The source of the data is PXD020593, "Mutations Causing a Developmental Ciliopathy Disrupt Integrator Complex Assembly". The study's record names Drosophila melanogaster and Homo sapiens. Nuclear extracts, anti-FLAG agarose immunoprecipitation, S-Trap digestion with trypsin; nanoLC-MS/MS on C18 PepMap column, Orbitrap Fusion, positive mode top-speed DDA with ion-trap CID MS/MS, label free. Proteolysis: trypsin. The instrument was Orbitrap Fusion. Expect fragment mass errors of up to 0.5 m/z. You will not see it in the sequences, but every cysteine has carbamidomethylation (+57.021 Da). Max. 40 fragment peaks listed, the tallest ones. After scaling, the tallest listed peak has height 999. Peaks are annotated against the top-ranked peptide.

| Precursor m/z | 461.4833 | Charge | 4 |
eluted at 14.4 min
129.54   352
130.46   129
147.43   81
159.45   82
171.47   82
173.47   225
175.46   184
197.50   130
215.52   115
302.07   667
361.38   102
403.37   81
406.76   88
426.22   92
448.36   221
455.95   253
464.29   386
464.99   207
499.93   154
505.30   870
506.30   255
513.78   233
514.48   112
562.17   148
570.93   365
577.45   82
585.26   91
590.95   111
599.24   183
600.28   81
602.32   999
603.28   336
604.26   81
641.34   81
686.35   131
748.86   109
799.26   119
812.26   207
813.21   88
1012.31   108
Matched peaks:
* 602.32 = y5
* 505.30 = y4
* 302.07 = y5++
* 464.29 = b8++
* 570.93 = b10++
* 603.28 = y5 13C
* 506.30 = y4 13C
* 513.78 = b9++
* 448.36 = y3
* 686.35 = y6-NH3
* 361.38 = y2
* 426.22 = b4
* 585.26 = y5-NH3
* 406.76 = b7++
Best candidate: KSLPDRDDVNTPGSWR
Estimated probability: 99%
Monoisotopic mass: 1841.9020 Da | Error: +1.1 ppm | Share of listed intensity explained: 57% | From protein: Eukaryotic initiation factor 4B (eIF4B, Q7PLL3) | Organism: Drosophila melanogaster